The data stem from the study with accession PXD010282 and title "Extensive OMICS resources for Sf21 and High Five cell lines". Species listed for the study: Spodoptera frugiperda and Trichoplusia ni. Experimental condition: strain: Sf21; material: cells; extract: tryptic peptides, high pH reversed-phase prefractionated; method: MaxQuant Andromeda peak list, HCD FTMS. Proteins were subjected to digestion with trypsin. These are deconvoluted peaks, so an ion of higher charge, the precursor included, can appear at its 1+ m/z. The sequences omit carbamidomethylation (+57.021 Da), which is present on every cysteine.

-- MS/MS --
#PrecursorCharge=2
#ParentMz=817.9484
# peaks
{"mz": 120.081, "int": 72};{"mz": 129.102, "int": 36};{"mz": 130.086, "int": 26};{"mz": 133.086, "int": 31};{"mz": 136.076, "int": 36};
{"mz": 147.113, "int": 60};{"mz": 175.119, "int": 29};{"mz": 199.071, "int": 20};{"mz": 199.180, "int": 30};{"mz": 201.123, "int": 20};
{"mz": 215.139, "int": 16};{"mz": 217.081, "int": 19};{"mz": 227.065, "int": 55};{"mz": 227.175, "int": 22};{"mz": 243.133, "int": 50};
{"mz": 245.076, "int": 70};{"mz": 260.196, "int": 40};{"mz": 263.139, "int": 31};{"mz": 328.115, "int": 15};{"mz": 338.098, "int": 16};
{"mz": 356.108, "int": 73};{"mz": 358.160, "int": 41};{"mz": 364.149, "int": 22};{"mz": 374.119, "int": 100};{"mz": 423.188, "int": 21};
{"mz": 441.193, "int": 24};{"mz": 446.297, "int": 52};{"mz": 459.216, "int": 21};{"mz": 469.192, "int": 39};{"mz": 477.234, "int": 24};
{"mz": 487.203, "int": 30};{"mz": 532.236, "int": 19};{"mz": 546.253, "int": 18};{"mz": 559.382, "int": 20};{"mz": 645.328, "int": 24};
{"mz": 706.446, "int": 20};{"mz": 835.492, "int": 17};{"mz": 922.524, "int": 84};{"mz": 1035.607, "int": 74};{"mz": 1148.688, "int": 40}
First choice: EDELLLSEFLSVIK
Assignment confidence: near certain, 99%
Modified residues: none
Chemical formula: C75H123N15O25
Theoretical neutral mass: 1633.8815 Da
Precursor mass error: +0.5 ppm
Matched intensity: 79%
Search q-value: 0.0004
Protein: Baculoviral IAP repeat-containing protein 5 (LOC118264778, A0A2H1V1N5)
Organism: Spodoptera frugiperda
Measured neutral mass: 1633.882 Da
Order not shown by the fragments: E1-D2, S11-V12
Labelled peaks:
120.081: imm F
129.102: y1-H2O
130.086: y1-NH3
147.113: y1
199.180: internal LL-CO
201.123: internal LS
215.139: internal EL-CO
217.081: a2
227.065: b2-H2O
227.175: internal LL
243.133: internal EL
245.076: b2
260.196: y2
356.108: b3-H2O
358.160: internal DEL
364.149: internal SEF
374.119: b3
446.297: y4
469.192: b4-H2O
477.234: internal LSEF
487.203: b4
559.382: y5
706.446: y6
835.492: y7
922.524: y8
1035.607: y9
1148.688: y10